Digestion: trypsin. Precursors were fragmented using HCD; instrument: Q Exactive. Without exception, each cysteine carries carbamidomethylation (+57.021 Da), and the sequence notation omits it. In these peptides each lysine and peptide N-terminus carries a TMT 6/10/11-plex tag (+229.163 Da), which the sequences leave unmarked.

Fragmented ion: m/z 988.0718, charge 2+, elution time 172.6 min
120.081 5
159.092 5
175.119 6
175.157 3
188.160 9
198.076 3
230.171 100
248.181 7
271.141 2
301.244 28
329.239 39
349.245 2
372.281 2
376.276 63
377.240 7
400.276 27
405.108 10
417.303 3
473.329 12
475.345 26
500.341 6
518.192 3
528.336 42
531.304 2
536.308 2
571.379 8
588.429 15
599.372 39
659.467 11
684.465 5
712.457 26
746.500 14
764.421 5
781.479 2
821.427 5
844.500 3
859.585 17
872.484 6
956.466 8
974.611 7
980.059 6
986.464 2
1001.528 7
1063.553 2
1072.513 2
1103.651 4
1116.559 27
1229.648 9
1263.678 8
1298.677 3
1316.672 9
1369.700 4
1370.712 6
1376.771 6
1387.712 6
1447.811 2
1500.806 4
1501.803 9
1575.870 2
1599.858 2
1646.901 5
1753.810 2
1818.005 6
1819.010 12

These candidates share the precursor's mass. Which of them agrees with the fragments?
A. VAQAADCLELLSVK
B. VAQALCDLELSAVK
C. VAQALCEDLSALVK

Answer C: VAQALCEDLSALVK. Ion types: b and y; matched: 12 for A, 18 for B and 26 for C.

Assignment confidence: near certain, 99%
Peak annotations:
230.171: whole tag
271.141: internal AQA
301.244: a1
329.239: b1
372.281: a2
376.276: y1
400.276: b2
405.108: internal CED
475.345: y2
500.341: a3
518.192: internal LCED
528.336: b3
571.379: a4
588.429: y3
599.372: b4
659.467: y4
684.465: a5
712.457: b5
746.500: y5
859.585: y6
872.484: b6
974.611: y7
1001.528: b7
1103.651: y8
1116.559: b8
1229.648: b9
1263.678: y9
1316.672: b10
1369.700: b11-H2O
1370.712: b11-H2O M+1
1376.771: y10
1387.712: b11
1447.811: y11
1500.806: b12
1575.870: y12
1599.858: b13
1646.901: y13